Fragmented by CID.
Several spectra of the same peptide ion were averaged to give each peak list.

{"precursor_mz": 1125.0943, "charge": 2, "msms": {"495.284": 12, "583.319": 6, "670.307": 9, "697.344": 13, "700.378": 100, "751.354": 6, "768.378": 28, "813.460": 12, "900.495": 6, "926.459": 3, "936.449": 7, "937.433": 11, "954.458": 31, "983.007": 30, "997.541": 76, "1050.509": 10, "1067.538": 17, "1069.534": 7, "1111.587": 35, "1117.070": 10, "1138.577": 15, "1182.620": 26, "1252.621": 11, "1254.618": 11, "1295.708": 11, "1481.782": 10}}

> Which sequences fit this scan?
GNLPISDAWLANPSLPDDILK
Match probability: 0.99
Alternatives: none

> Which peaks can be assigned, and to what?
495.28 b5, 670.31 PISDAW internal, 697.34 b7, 700.38 y6, 751.35 b8-NH3, 768.38 b8, 813.46 y7, 900.50 y8, 926.46 a9, 936.45 b9-H2O, 937.43 b9-NH3, 954.46 b9, 983.01 y18++, 997.54 y9, 1050.51 b10-NH3, 1067.54 b10, 1111.59 y10, 1138.58 b11, 1182.62 y11, 1252.62 b12, 1295.71 y12, 1481.78 y13

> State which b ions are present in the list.
b5, b7, b8, b9, b10, b11 and b12.

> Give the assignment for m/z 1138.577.
The annotation at m/z 1138.577 is b11, which stands for the first 11 residues (GNLPISDAWLA), charge 1+.

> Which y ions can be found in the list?
y6, y7, y8, y9, y10, y11, y12, y13 and y18.